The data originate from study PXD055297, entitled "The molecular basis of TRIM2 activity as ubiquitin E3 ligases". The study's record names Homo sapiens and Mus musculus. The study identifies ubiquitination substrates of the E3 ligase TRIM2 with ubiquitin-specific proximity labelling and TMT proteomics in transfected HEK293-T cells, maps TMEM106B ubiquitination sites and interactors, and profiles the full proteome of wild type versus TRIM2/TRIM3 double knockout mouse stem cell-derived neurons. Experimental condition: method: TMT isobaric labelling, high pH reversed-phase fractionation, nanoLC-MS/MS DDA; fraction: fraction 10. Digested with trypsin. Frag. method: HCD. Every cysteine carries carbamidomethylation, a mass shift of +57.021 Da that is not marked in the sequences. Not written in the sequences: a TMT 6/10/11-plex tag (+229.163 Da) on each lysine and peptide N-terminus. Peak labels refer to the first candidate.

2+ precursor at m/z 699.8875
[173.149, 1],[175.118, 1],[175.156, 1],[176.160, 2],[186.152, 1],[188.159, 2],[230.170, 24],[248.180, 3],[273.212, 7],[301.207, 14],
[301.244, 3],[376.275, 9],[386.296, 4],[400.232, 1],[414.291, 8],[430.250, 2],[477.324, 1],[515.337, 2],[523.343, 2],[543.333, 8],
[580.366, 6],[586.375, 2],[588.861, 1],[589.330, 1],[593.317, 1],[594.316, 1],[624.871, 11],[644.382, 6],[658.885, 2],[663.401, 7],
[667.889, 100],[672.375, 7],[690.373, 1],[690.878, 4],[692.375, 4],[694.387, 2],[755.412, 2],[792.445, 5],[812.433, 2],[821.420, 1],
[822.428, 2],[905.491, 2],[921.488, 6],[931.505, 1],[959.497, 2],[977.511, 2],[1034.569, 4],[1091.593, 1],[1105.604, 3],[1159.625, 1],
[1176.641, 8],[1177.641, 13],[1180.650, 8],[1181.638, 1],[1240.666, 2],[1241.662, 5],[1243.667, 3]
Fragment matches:
* 376.275 = y1
* 523.343 = y2
* 580.366 = y3
* 301.207 = b1
* 414.291 = b2
* 543.333 = b3
* 672.375 = b4
* 663.401 = y4-CH4SO
* 792.445 = y5-CH4SO
* 921.488 = y6-CH4SO
* 1034.569 = y7-CH4SO
* 755.412 = b5-CH4SO
* 812.433 = b6-CH4SO
* 959.497 = b7-CH4SO
* 273.212 = a1
* 386.296 = a2
* 515.337 = a3
* 644.382 = a4
* 667.889 = p-CH4SO++
* 690.878 = p-H2O++
* 230.170 = whole tag
Proposed peptide: AIEEM[Oxidation]GFK, probability 99%
Chemical formula: C57[13C]8H105N11[15N]2O18S | Share of listed intensity explained: 70% | Protein's organism: Mus musculus